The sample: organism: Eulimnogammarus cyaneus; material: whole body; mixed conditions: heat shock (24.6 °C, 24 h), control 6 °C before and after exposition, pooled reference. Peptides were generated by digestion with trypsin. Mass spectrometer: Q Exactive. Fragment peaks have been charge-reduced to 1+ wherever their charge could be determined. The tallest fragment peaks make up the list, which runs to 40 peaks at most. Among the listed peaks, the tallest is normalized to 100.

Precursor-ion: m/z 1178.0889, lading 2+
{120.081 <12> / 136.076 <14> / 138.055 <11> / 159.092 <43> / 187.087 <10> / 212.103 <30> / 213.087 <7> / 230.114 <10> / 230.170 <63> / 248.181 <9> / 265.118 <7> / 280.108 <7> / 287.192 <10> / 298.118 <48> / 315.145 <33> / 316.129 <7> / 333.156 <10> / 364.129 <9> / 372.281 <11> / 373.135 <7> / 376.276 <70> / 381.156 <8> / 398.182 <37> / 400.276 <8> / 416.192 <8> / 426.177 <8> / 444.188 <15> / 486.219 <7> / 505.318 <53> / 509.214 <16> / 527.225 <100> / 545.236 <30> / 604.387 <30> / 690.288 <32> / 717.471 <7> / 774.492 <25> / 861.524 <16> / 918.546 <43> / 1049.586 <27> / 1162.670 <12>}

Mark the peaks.
* 136.076 = Y immonium
* 159.092 = W immonium
* 212.103 = internal-QT-H2O
* 230.114 = internal-QT
* 230.170 = tag ion
* 265.118 = internal-TY
* 298.118 = b2-H2O
* 315.145 = internal-WQ
* 316.129 = b2
* 373.135 = internal-DEQ
* 376.276 = y1
* 416.192 = a3
* 426.177 = b3-H2O
* 444.188 = b3
* 486.219 = internal-IDEQ
* 505.318 = y2
* 527.225 = b4-H2O
* 545.236 = b4
* 604.387 = y3
* 690.288 = b5-H2O
* 717.471 = y4
* 774.492 = y5
* 861.524 = y6
* 918.546 = y7
* 1049.586 = y8
* 1162.670 = y9

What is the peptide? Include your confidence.
1. (+42.01)-SWQTYIDEQLMGSGLVEK(+229.16) | 0.99

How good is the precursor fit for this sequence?
Taking 1178.0906 as the calculated m/z, the error equals -1.5 ppm.